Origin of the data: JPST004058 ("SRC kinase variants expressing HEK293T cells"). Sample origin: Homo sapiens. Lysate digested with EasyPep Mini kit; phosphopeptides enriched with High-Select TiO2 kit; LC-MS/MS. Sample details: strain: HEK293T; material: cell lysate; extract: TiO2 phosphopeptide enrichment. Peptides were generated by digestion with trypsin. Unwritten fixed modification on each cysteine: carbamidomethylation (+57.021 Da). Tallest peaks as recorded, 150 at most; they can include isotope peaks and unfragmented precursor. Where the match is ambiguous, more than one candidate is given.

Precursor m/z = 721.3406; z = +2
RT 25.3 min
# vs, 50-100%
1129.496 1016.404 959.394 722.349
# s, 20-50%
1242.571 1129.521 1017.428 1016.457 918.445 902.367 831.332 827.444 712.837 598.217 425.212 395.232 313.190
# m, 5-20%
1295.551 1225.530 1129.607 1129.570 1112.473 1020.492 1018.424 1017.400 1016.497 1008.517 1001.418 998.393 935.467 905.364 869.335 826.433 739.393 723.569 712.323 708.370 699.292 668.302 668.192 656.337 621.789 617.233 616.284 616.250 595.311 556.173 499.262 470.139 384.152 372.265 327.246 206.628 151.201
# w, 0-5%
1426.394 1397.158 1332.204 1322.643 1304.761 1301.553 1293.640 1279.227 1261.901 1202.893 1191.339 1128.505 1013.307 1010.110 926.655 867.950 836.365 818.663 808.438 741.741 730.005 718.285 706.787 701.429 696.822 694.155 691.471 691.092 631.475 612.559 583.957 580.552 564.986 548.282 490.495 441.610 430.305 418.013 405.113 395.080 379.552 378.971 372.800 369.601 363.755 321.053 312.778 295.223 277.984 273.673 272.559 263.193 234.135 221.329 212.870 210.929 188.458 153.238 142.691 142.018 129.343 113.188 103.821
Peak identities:
616.250	y4+
831.332	y6+ +NT
902.367	y7+ +A
959.394	y8+ +G
1016.404	y9+ +G
1129.496	y10+ +L
1242.571	y11+ +I
621.789	y11++
313.190	b3+ +AQI
826.433	b9+
1295.551	b12+ +PY[Phospho]E
598.217	y4-H2O+
998.393	y9-H2O+
1112.473	y10-NH3+
1225.530	y11-NH3+
708.370	b8-NH3+
808.438	b9-H2O+
712.323	precursor-H2O++
712.837	precursor-NH3++
1017.400	y9+ 13C
Top hit: AQILGGANTPY[Phospho]EK, 0.99
Elemental formula: C60H97N16O23P
Theoretical neutral mass: 1440.6650 Da
Mass error: +1.1 ppm
Intensity explained: 42%
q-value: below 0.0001
From protein: Ubiquitin-conjugating enzyme E2 T (UBE2T, Q9NPD8)
Position in protein: 36-48
Taxon: Homo sapiens
Neutral mass: 1440.667 Da